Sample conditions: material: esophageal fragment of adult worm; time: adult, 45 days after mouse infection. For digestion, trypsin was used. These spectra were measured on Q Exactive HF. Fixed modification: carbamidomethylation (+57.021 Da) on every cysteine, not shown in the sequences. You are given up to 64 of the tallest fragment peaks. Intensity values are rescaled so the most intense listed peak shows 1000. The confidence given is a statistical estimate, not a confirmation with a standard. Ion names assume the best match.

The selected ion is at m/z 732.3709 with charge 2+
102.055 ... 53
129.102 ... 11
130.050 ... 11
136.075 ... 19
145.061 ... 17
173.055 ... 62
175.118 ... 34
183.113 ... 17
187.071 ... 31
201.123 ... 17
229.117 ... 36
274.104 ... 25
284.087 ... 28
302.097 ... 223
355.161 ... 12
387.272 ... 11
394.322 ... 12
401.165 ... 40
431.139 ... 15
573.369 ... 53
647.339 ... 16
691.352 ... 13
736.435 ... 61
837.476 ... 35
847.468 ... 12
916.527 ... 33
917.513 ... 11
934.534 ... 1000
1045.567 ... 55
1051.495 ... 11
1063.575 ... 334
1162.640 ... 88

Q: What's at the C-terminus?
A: Arginine (R)

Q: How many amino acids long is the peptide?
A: 13 amino acid residues.

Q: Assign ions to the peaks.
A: 175.118 y(1) +R; 387.272 y(3) +VI; 573.369 y(5) +SV; 736.435 y(6) +Y; 837.476 y(7) +T; 934.534 y(8) +P; 1063.575 y(9) +E; 1162.640 y(10) +V; 173.055 b(2) +N[Deamidated]G; 302.097 b(3) +E; 401.165 b(4) +V; 916.527 y(8)-H2O; 917.513 y(8)-NH3; 1045.567 y(9)-H2O; 284.087 b(3)-H2O; 145.061 a(2); 274.104 a(3); 187.071 internal GE; 201.123 internal EV-CO; 229.117 internal EV; 647.339 internal PTYSVV; 102.055 E immonium; 136.075 Y immonium

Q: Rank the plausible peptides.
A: N[Deamidated]GEVEPTYSVVIR, confident